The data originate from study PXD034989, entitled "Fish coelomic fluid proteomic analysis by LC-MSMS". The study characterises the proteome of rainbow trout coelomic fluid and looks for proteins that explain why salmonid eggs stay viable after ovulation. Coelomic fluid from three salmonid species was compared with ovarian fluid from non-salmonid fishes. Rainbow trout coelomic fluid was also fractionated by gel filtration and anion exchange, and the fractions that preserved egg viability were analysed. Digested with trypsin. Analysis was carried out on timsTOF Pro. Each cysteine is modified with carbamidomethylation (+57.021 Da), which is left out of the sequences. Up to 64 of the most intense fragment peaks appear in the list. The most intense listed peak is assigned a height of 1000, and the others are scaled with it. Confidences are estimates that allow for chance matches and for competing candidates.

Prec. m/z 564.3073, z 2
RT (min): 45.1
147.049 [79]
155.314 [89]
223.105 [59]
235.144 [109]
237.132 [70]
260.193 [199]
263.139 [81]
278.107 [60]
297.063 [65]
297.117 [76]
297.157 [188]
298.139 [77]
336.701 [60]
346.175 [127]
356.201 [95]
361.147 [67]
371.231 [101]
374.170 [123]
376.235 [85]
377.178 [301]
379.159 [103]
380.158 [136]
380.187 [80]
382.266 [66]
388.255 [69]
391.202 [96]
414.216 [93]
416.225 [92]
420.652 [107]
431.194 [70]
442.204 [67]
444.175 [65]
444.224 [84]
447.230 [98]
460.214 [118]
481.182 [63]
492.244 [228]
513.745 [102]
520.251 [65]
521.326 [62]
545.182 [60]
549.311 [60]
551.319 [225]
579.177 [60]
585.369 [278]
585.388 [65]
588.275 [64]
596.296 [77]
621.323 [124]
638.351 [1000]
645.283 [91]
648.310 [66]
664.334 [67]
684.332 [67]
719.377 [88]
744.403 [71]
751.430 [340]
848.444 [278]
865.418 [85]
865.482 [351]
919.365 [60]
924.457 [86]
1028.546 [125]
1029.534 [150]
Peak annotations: 260.193 (y2 +LK); 388.255 (y3 +Q); 551.319 (y4 +Y); 638.351 (y5 +S); 751.430 (y6 +I); 865.482 (y7 +N); 1028.546 (y8 +Y); 263.139 (b2 +VY); 377.178 (b3 +N); 371.231 (y3-NH3); 621.323 (y5-NH3); 848.444 (y7-NH3); 235.144 (a2); 379.159 (internal SYQ); 492.244 (internal ISYQ)
Top candidate: VYNISYQLK [99%]
Modified residues: none; Molecular formula: C53H82N12O15; Explained intensity: 46%; Bonds covered: 7 of 8; Precursor neutral mass: 1126.600 Da; Order not fixed by the main ion series: L8-K9